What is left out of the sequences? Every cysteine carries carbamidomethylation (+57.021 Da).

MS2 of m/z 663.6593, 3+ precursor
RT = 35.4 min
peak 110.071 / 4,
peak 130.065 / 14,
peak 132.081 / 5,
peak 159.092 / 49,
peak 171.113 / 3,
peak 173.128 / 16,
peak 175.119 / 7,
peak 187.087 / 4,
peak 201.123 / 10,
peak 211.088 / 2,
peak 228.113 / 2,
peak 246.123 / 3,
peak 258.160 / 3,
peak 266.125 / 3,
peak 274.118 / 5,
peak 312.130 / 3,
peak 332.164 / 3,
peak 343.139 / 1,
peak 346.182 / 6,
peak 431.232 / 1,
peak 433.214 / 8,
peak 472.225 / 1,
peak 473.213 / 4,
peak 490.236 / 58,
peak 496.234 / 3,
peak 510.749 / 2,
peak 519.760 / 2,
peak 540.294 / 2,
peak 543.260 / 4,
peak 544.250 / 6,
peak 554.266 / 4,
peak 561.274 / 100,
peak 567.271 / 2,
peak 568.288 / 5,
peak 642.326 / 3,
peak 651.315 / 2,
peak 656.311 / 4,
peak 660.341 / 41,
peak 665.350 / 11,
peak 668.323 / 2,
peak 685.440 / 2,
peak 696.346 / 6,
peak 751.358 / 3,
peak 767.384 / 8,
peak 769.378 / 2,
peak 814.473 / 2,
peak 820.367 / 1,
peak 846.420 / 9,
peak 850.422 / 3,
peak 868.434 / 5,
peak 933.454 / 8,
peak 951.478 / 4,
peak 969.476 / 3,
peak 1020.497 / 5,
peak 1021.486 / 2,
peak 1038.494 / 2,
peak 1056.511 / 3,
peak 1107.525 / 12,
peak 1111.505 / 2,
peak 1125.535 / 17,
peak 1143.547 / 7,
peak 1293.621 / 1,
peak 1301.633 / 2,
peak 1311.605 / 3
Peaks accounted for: 175.119 -> y1, 346.182 -> y3, 433.214 -> y4, 490.236 -> y5, 561.274 -> y6, 660.341 -> y7, 846.420 -> y8, 933.454 -> y9, 1020.497 -> y10, 510.749 -> y10^2, 1293.621 -> y13, 201.123 -> b2, 332.164 -> b3, 431.232 -> b4, 568.288 -> b5, 696.346 -> b6, 767.384 -> b7, 868.434 -> b8, 969.476 -> b9, 1056.511 -> b10, 1143.547 -> b11, 472.225 -> y5-H2O, 473.213 -> y5-NH3, 543.260 -> y6-H2O, 544.250 -> y6-NH3, 642.326 -> y7-H2O, 850.422 -> b8-H2O, 951.478 -> b9-H2O, 1038.494 -> b10-H2O, 519.760 -> b10-H2O^2, 1125.535 -> b11-H2O, 1311.605 -> b12-H2O, 656.311 -> b12-H2O^2, 173.128 -> a2, 540.294 -> a5, 171.113 -> internal VA, 246.123 -> internal SW-CO, 266.125 -> internal HQ, 274.118 -> internal SW, 496.234 -> internal MVHQ, 110.071 -> imm. H, 159.092 -> imm. W
Peptide: TVMVHQATTSSWVAGSGNR 0.99
PTMs: none
Formula: C83H133N27O28S
Theoretical neutral mass: 1987.9534 Da
Mass error: +1.3 ppm
Matched intensity: 84%
Backbone bonds with an ion: 16 of 18
Protein: Sushi domain-containing protein 6 (SUSD6, Q92537)
Position in protein: 249-267
Neutral mass: 1987.956 Da
Order taken from the database: T1-V2, G17-N18

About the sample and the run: The sample is from Homo sapiens. Ions fragmented via HCD.